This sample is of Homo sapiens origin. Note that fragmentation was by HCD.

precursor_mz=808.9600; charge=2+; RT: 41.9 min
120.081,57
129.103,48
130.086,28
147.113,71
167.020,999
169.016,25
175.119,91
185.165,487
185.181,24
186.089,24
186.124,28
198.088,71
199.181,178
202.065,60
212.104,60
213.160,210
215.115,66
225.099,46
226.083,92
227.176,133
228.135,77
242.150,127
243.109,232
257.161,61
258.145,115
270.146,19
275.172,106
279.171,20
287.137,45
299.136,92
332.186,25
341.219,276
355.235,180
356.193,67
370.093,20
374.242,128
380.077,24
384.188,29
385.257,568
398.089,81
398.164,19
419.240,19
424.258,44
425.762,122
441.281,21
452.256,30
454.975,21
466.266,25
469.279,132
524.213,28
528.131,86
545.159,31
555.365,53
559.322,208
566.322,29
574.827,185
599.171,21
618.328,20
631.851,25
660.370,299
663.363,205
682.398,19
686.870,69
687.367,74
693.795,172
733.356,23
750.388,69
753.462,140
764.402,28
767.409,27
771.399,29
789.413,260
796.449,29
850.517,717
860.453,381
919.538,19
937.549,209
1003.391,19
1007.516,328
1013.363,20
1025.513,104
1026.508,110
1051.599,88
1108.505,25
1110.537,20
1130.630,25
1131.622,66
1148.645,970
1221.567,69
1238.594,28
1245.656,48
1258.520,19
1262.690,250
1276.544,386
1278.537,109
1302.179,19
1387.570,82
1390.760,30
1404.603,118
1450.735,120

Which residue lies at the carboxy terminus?
R, that is, arginine.

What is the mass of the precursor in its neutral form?
1615.905 Da, the result of (m/z minus 1.00728) times 2.

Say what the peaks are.
m/z 175.119: y1
m/z 385.257: y3
m/z 555.365: y5
m/z 753.462: y7
m/z 850.517: y8
m/z 425.762: y8++
m/z 937.549: y9
m/z 1051.599: y10
m/z 1148.645: y11
m/z 574.827: y11++
m/z 1262.690: y12
m/z 631.851: y12++
m/z 1390.760: y13
m/z 227.176: b2
m/z 355.235: b3
m/z 469.279: b4
m/z 767.409: b7
m/z 919.538: y9-H2O
m/z 1130.630: y11-H2O
m/z 1131.622: y11-NH3
m/z 1245.656: y12-NH3
m/z 686.870: y13-H2O++
m/z 687.367: y13-NH3++
m/z 452.256: b4-NH3
m/z 199.181: a2
m/z 441.281: a4
m/z 299.136: internal PNS
m/z 356.193: internal LQN
m/z 466.266: internal PPTGI

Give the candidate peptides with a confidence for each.
LLQNPNSPPTGIPLR, very high, 99%

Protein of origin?
ATPase PAAT (PAAT, Q9H8K7), residues 418 to 432.

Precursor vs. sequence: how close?
From the calculated m/z, 808.9596, an error of +0.5 ppm follows.

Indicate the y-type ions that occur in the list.
y1, y3, y5, y7, y8, y9, y10, y11, y12 and y13.

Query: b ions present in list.
b2, b3, b4 and b7.